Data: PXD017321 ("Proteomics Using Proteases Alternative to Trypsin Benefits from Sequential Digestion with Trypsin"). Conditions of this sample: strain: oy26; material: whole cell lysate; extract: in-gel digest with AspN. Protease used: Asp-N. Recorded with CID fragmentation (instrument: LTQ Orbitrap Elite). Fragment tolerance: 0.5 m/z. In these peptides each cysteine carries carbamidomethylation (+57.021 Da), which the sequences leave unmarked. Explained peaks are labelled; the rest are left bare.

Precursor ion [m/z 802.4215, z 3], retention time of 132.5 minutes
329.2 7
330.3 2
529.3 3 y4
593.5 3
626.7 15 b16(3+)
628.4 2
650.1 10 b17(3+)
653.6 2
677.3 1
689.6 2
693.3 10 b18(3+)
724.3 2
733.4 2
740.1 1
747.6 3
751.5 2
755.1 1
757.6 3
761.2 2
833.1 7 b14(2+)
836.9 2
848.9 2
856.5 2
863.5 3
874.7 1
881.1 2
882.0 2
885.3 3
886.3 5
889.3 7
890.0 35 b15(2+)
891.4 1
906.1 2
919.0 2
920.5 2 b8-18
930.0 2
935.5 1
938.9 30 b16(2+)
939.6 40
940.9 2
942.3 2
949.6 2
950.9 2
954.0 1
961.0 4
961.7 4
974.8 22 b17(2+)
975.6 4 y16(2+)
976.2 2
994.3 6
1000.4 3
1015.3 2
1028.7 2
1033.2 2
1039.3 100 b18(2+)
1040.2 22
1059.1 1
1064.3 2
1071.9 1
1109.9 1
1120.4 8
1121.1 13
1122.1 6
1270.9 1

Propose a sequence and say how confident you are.
DQLVGRRIVTSFEYLVAEYF
Probability: 99%